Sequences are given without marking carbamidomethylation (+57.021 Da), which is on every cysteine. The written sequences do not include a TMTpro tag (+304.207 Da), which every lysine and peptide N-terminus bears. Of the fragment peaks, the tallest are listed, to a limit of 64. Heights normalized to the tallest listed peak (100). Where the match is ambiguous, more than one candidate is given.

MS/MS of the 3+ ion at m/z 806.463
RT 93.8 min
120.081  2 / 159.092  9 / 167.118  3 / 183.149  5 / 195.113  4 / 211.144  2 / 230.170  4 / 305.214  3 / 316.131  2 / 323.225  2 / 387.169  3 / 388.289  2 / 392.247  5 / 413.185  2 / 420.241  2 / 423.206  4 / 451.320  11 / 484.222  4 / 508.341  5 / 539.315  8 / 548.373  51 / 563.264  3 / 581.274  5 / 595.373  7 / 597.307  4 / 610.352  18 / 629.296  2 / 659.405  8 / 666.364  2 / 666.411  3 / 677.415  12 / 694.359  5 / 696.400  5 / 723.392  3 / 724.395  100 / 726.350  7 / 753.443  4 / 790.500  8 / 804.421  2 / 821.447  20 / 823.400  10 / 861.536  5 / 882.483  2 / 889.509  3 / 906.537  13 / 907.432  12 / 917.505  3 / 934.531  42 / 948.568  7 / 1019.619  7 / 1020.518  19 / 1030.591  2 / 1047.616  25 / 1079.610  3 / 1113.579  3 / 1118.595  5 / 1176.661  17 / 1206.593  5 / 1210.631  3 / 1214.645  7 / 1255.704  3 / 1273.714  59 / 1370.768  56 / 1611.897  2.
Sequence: SFANPLLPPPMSAIEPK - 99%
Elemental formula: C100[13C]14H183N21[15N]4O29S
Calculated mass: 2416.3685 Da
Share of listed intensity explained: 81%
Cleavages seen: 16 of 16
From protein: Netrin receptor DCC (Dcc, Q63155)
Organism: Rattus norvegicus
Fragment ions:
ion	m/z
y(1)	451.32
y(2)	548.37
y(3)	677.42
y(4)	790.50
y(5)	861.54
y(6)	948.57
y(7)	1079.61
y(8)	1176.66
y(9)	1273.71
y(10)	1370.77
b(1)	392.25
b(2)	539.32
b(3)	610.35
b(4)	724.40
b(5)	821.45
b(6)	934.53
b(7)	1047.62
y(3)-H2O	659.41
y(9)-H2O	1255.70
b(5)-NH3	804.42
b(6)-NH3	917.51
b(7)-NH3	1030.59
a(4)	696.40
a(6)	906.54
a(7)	1019.62
internal-PP-CO	167.12
internal-PL-CO	183.15
internal-PP	195.11
internal-PL	211.14
internal-PMS	316.13
internal-PMSA	387.17
internal-PPMS	413.19
internal-PPPM	423.21
internal-PPMSA	484.22
internal-PPPMSA	581.27
internal-PPMSAI	597.31
internal-PMSAIE	629.30
F immonium	120.08
tag ion	305.21

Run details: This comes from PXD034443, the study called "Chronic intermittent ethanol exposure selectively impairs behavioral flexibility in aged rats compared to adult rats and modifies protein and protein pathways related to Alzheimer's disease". The sample analysed here came from Rattus norvegicus. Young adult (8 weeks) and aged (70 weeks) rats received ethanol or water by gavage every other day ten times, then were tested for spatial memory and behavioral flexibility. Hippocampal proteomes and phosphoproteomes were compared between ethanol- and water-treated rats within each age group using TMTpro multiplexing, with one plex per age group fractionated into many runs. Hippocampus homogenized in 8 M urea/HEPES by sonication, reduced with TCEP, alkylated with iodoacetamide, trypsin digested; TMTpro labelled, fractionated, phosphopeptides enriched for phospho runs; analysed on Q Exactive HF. Sample details: material: hippocampus; time: young adult (8 weeks old at start); tmt mix: ethanol gavage and water gavage rats; fraction: 17. Digestion was done with trypsin. The peptides were measured on Q Exactive HF.